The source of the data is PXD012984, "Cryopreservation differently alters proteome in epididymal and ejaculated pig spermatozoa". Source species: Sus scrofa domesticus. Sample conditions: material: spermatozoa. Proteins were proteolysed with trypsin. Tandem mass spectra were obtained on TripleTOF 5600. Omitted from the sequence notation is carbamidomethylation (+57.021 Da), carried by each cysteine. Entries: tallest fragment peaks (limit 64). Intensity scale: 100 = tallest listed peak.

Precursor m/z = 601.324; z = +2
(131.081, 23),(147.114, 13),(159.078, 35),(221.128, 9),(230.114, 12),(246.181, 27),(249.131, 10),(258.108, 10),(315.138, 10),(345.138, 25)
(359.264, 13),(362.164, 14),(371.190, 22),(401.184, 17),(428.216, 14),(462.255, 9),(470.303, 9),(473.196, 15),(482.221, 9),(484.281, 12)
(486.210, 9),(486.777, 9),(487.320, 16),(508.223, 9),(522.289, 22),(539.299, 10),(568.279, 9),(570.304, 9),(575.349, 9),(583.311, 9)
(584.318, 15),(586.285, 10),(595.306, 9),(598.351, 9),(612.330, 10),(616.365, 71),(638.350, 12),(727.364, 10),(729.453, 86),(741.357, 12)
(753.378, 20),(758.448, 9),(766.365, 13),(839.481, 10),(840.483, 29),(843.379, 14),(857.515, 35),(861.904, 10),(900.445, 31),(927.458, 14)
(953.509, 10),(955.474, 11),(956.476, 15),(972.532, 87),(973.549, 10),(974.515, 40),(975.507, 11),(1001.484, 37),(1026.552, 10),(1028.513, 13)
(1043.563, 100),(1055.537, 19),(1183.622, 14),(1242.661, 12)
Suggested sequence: SAADQLEQIVK
Posterior probability: 99%
Formula: C51H88N14O19 | Monoisotopic mass: 1200.6350 Da | Share of listed intensity explained: 61% | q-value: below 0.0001 | Neutral mass: 1200.633 Da | Residues the ladder does not order: S1-A2
Peak assignments: 147.114: y1, 246.181: y2, 359.264: y3, 487.320: y4, 616.365: y5, 729.453: y6, 857.515: y7, 972.532: y8, 486.777: y8 2+, 1043.563: y9, 522.289: y9 2+, 159.078: b2, 230.114: b3, 345.138: b4, 473.196: b5, 586.285: b6, 843.379: b8, 956.476: b9, 1055.537: b10, 470.303: y4-NH3, 598.351: y5-H2O, 840.483: y7-NH3, 1026.552: y9-NH3, 568.279: b6-H2O, 131.081: a2, 258.108: int. EQ, 371.190: int. QLE, 428.216: int. ADQL